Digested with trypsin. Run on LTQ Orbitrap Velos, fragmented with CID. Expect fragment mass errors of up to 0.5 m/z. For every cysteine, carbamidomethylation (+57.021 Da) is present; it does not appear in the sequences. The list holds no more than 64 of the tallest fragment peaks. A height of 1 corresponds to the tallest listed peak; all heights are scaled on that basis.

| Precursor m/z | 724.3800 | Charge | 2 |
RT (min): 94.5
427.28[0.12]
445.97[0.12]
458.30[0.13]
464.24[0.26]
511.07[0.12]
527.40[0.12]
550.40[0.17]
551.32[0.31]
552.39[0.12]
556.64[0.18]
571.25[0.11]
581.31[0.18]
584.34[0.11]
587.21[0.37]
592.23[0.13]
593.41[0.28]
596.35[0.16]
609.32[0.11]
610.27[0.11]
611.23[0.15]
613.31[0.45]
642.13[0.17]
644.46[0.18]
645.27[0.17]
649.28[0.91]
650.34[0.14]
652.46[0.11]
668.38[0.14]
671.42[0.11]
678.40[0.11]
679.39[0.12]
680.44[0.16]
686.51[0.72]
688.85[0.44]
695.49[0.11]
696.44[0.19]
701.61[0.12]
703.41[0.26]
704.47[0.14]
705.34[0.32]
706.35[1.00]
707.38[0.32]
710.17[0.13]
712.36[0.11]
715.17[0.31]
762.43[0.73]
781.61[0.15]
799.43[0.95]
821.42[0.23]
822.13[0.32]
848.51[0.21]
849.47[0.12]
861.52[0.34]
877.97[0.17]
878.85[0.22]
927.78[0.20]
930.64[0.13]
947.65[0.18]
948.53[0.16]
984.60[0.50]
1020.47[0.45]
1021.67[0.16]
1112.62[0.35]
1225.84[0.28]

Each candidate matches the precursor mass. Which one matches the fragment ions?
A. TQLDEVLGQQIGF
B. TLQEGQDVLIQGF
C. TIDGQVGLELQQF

Answer: A
b and y ions matched in the spectrum: 12 for A, 3 for B and 1 for C.

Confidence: 99%
Annotation:
  799.43 b7
  649.28 y6
  762.43 y7
  686.51 b6
  984.60 b9
  587.21 b5
  1112.62 b10
  861.52 y8
  715.17 p-H2O(2+)
  1225.84 b11
  464.24 y4
  650.34 y6+i
  668.38 b6-H2O
  592.23 y5
  458.30 b4